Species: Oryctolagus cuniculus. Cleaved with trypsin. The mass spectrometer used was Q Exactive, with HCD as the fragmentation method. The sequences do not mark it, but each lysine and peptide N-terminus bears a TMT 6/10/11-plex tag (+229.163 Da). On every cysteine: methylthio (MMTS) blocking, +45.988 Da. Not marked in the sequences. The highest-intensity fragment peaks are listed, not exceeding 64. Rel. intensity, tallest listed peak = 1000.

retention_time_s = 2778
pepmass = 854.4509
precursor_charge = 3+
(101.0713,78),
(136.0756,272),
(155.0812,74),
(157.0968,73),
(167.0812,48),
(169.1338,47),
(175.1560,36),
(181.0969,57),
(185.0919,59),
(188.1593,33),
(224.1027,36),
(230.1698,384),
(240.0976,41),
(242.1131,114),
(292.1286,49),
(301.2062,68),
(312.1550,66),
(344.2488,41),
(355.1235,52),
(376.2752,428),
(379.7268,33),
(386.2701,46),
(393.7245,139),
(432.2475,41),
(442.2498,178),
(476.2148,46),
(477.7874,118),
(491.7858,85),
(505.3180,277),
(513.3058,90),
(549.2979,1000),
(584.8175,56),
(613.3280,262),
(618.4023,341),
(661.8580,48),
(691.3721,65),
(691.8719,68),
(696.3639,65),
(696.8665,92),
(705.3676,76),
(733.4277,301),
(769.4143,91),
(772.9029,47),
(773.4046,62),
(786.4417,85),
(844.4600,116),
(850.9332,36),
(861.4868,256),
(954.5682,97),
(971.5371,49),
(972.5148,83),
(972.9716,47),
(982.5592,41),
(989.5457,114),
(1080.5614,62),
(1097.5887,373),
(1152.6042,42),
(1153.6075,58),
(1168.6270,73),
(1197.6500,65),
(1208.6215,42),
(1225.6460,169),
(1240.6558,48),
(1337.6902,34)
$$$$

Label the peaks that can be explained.
376.2752 (y1 +K), 505.3180 (y2 +E), 618.4023 (y3 +L), 733.4277 (y4 +D), 861.4868 (y5 +Q), 989.5457 (y6 +Q), 1152.6042 (y7 +Y), 386.2701 (b1 +R), 786.4417 (b6), 393.7245 (b6 2+), 442.2498 (b7 2+ +P), 982.5592 (b8 +V), 491.7858 (b8 2+), 1097.5887 (b9 +D), 549.2979 (b9 2+), 1168.6270 (b10 +A), 584.8175 (b10 2+), 1225.6460 (b11 +G), 613.3280 (b11 2+), 661.8580 (b12 2+ +P), 705.3676 (b13 2+ +S), 850.9332 (b15 2+ +YQ), 844.4600 (y5-NH3), 971.5371 (y6-H2O), 972.5148 (y6-NH3), 769.4143 (b6-NH3), 1080.5614 (b9-NH3), 1208.6215 (b11-NH3), 696.3639 (b13-H2O 2+), 954.5682 (a8), 1197.6500 (a11), 155.0812 (internal GP), 157.0968 (internal PS-CO), 167.0812 (internal PS-H2O), 185.0919 (internal PS), 224.1027 (internal GPS-H2O), 242.1131 (internal GPS), 292.1286 (internal YQ), 312.1550 (internal PVD), 476.2148 (internal PSYQ), 101.0713 (Imm-Q), 136.0756 (Imm-Y), 230.1698 (intact tag), 696.8665 (b13-H2O 2+ iso1), 1153.6075 (y7 iso1)

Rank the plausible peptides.
RQASGGPVDAGPSYQQDLEK (very high)

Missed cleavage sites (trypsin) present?
1 skipped, after R1.

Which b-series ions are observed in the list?
b1, b6, b7, b8, b9, b10, b11, b12, b13 and b15.

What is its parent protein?
ATP synthase peripheral stalk subunit F6, mitochondrial (A0A5F9D811), residues 122 to 141; the same sequence is also encoded elsewhere (other genes: 1).